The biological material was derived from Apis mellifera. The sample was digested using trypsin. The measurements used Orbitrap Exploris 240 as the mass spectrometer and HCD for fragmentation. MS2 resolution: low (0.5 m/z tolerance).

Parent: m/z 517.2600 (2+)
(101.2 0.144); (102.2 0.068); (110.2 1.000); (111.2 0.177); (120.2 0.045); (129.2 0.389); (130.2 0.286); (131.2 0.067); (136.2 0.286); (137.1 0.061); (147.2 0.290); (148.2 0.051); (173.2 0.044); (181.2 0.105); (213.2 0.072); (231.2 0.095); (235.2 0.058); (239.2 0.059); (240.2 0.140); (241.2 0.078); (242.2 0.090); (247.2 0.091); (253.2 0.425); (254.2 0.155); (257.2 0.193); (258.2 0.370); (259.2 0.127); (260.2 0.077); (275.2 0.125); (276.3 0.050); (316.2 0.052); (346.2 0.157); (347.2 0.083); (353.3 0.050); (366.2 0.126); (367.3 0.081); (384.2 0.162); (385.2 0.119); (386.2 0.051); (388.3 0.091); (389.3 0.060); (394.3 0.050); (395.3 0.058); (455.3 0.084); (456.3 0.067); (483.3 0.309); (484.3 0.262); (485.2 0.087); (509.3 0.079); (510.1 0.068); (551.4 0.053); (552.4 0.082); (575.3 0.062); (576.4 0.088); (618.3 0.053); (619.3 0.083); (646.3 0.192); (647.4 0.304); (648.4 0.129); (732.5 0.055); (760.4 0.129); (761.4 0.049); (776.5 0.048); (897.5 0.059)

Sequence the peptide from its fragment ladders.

The 2+ precursor at m/z 517.2600 corresponds to a neutral mass of 1032.505 Da.

y fragments, read from the C-terminus, starting with one water and one proton (19.018):
y1 147.2: +128.2 = K/Q
y2 275.2: +128.0 = K/Q
y3 388.3: +113.1 = L/I
y4 551.4: +163.1 = Y
What remains between the final y ion and the whole peptide (MH+)? 482.1 = an unassigned stretch

b ions read from the N-terminal end; the starting point is a proton (1.007):
b2 253.2: +252.2 = a gap that may be D + H (this step gives no order)
b3 384.2: +131.0 = M
b4 483.3: +99.1 = V
b5 646.3: +163.0 = Y
Delta (MH+ - H2O - last b): 369.2 = an unassigned stretch

Together the steps give [252.2 Da]MVYL(K/Q)(K/Q), with each open stretch written as its mass. Read L as L or I.

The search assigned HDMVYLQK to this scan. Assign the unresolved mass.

252.2: HD, 252.086 by calculation
Calculated mass 1032.506 Da; observed 1032.505 Da.

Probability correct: 99%
Labelled peaks:
* 129.2 = y1-H2O
* 136.2 = imm Y
* 147.2 = y1
* 235.2 = b2-H2O
* 242.2 = b4++
* 253.2 = b2
* 257.2 = y2-H2O
* 258.2 = y2-NH3
* 275.2 = y2
* 366.2 = b3-H2O
* 384.2 = b3
* 388.3 = y3
* 455.3 = a4
* 483.3 = b4
* 551.4 = y4
* 618.3 = a5
* 646.3 = b5